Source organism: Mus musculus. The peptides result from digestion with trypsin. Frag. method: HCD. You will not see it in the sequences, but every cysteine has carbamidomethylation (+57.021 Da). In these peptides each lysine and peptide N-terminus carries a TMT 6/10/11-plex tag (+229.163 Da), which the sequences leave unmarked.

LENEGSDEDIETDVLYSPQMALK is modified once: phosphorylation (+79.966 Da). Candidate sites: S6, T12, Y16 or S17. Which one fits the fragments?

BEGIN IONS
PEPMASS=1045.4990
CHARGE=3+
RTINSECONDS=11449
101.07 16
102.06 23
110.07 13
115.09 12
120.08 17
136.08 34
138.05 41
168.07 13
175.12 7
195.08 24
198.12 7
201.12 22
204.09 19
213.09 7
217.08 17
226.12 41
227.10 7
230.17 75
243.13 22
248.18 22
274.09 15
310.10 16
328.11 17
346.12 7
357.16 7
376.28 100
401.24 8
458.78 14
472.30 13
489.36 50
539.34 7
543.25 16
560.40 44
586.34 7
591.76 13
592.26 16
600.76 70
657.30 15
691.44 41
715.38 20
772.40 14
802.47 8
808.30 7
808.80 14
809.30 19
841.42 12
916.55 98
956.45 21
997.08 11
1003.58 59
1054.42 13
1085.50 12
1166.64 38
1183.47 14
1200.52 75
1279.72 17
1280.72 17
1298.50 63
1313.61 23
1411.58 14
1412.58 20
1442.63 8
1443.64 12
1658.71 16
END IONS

S6 accounts for b8 at 1183.47, b9 at 1298.50 and b10 at 1411.58, which T12 cannot do. A modification at S6 accounts for y8 at 1166.64, y9 at 1279.72 and b9 at 1298.50, whereas one at Y16 does not. The site that agrees with y7 at 1003.58, y8 at 1166.64 and b9 at 1298.50 is S6 and not S17. The location is S6: LENEGS(ph)DEDIETDVLYSPQMALK.

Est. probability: 99%
Ion assignments: y1 +K at 376.28, y2 +L at 489.36, y3 +A at 560.40, y4 +M at 691.44, y6 +PQ at 916.55, y6 2+ at 458.78, y7 +S at 1003.58, y8 +Y at 1166.64, y9 +L at 1279.72, b2 +LE at 472.30, b3 +N at 586.34, b4 +E at 715.38, b5 +G at 772.40, b7 +S(ph)D at 1054.42, b8 +E at 1183.47, b9 +D at 1298.50, b10 +I at 1411.58, y5-NH3 at 802.47, b6-H3PO4 at 841.42, b7-H3PO4 at 956.45, b8-H3PO4 at 1085.50, b9-H3PO4 at 1200.52, b10-H3PO4 at 1313.61, b13-H3PO4 at 1658.71, int(PQ-CO) at 198.12, int(TD) at 217.08, int(PQ) at 226.12, int(IE) at 243.13, int(ETD-H2O) at 328.11, int(ETD) at 346.12, int(PQM) at 357.16, imm(Q) at 101.07, imm(E) at 102.06, imm(Y) at 136.08, cleaved tag at 230.17, y9 M+1 at 1280.72, b10 M+1 at 1412.58